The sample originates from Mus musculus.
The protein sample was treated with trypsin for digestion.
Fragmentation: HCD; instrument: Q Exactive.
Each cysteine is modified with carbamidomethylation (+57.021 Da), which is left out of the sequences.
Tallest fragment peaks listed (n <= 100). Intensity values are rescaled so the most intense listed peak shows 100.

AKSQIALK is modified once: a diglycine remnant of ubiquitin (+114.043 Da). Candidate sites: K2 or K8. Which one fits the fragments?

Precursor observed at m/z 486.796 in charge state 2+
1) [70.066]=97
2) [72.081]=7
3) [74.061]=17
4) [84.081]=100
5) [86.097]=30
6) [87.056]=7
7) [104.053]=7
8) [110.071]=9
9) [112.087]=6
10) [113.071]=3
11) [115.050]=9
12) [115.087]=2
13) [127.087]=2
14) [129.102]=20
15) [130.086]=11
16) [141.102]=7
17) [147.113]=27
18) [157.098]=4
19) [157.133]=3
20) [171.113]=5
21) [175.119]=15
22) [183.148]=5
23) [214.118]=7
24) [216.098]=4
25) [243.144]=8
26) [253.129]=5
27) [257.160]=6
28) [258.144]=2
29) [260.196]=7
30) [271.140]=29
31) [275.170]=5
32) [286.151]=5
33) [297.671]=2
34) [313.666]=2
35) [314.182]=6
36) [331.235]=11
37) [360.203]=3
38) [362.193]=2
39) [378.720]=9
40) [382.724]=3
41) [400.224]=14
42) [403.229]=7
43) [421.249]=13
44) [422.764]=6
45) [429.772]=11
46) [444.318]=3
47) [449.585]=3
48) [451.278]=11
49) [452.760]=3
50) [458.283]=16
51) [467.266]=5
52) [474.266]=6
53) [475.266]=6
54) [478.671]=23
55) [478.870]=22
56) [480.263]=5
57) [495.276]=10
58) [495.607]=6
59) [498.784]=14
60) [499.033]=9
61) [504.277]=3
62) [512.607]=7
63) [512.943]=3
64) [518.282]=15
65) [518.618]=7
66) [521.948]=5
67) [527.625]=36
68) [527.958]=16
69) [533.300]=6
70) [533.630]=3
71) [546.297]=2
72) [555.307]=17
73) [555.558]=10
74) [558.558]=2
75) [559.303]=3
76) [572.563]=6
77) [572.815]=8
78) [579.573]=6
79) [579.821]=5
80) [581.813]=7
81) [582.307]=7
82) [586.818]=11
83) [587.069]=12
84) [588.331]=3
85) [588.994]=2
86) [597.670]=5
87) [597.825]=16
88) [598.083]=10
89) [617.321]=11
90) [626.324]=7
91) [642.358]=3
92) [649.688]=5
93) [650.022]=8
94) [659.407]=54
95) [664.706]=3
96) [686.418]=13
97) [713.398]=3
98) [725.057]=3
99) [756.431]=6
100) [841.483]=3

Compatible with y1 at 147.113, y3 at 331.235 and y6 at 659.407: K2. Not compatible: K8. The modification is located at K2, i.e. AK[+114.0429]SQIALK.

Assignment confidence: near certain, 99%
Labelled peaks:
- 84.08: K-NH3 immonium
- 86.10: L/I immonium
- 129.10: y1-H2O
- 130.09: y1-NH3
- 147.11: y1
- 260.20: y2
- 314.18: b2
- 331.24: y3
- 444.32: y4
- 451.28: y7++
- 642.36: b5
- 659.41: y6
- 713.40: b6